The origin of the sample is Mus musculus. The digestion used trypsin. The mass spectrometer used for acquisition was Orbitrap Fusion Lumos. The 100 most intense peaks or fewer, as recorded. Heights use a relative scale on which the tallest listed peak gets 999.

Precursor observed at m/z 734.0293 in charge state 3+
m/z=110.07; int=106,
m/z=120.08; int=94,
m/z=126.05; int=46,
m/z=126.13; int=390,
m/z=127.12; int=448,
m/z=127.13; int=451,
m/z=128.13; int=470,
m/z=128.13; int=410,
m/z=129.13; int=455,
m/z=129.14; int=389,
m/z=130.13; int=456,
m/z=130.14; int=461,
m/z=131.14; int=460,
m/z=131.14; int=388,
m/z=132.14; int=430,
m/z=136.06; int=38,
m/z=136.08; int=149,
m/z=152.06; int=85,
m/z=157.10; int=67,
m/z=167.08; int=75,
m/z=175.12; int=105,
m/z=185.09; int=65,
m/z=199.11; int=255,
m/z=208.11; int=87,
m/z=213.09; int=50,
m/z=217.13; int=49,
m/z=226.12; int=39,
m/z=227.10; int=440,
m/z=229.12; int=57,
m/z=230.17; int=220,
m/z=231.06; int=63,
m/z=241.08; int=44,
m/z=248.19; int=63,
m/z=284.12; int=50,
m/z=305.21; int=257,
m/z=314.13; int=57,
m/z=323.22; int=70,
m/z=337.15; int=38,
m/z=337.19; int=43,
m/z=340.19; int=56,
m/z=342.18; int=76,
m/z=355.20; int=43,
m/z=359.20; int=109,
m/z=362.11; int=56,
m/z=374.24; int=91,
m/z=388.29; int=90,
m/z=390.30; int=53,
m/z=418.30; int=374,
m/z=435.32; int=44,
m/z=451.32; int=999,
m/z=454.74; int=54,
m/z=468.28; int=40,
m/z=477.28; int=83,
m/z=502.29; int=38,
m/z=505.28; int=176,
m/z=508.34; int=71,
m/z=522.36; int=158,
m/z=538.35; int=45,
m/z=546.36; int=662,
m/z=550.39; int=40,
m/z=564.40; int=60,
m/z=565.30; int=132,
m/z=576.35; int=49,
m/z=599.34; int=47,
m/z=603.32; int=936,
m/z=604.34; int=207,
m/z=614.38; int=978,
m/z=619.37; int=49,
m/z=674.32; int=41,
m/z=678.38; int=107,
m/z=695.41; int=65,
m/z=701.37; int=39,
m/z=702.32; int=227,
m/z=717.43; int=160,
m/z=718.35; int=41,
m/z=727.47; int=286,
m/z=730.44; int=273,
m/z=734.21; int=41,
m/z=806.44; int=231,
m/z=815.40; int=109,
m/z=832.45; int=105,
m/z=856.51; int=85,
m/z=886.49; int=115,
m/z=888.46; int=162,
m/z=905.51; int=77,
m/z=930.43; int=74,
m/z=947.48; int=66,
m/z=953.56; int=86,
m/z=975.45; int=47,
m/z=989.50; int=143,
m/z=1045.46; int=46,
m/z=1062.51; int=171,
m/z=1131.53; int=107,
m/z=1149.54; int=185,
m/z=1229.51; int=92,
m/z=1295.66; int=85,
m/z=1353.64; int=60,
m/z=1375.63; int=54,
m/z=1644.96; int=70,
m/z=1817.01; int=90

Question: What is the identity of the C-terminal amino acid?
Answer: Residue: lysine (K).

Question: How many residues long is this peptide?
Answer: It has 13 residues.

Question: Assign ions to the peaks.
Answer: y(1) = 451.32 | y(2) = 614.38 | y(3) = 727.47 | y(4) = 856.51 | y(5) = 953.56 | y(5)++ = 477.28 | b(3) = 702.32 | b(4) = 815.40 | b(5) = 930.43 | b(6) = 1045.46 | y(5)-H2O++ = 468.28 | b(2)-H3PO4 = 505.28 | b(3)-H3PO4 = 604.34 | b(4)-H3PO4 = 717.43 | b(5)-H3PO4 = 832.45 | b(6)-H3PO4 = 947.48 | b(7)-H3PO4 = 1062.51 | b(8)-H3PO4 = 1149.54 | b(8)-H2O = 1229.51 | b(10)-H3PO4 = 1375.63 | a(3) = 674.32 | precursor-H3PO4+++ = 701.37 | int SPE = 314.13 | int PEI = 340.19 | imm(Y) = 136.08 | intact tag = 305.21 | reporter ion = 126.13 | reporter ion = 127.12 | reporter ion = 127.13 | reporter ion = 128.13 | reporter ion = 128.13 | reporter ion = 129.13 | reporter ion = 129.14 | reporter ion = 130.13 | reporter ion = 130.14 | reporter ion = 131.14 | reporter ion = 131.14 | reporter ion = 132.14

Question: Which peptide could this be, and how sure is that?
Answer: [TMTpro]-S[Phospho]MVLDDDSPEIYK[TMTpro]
Confidence: very strong, 99%

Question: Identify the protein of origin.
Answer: Nexilin (Nexn, Q7TPW1), residues 281 to 293.

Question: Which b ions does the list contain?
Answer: b3, b4, b5 and b6.